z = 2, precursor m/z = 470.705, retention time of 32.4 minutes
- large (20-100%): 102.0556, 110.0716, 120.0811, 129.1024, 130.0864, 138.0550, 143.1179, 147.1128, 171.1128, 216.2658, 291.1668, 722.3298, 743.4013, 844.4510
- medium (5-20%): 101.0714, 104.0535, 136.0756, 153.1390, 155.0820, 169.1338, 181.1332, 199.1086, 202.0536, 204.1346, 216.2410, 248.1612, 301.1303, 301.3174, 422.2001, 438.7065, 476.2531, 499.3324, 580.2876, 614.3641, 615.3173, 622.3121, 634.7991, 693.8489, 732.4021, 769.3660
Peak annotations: y1 +K (147.1128); y2 +G (204.1346); y3 +S (291.1668); y6 +NWM (722.3298); y1-H2O (129.1024); y1-NH3 (130.0864); b2-CH4SO (155.0820); p-CH4SO²⁺ (438.7065); imm(M) (104.0535)
Call: AM[Oxidation]NWMSGK
Assignment confidence: 0.99
Elemental formula: C39H61N11O12S2
Matched intensity: 25%
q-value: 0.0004
Protein's organism: Mus musculus

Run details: The sample derives from Mus musculus. Conditions of this sample: strain: C57BL/10J; extract: SDS lysate, MED FASP LysC and trypsin digest. Protease: trypsin. Recorded with HCD fragmentation (instrument: Q Exactive HF).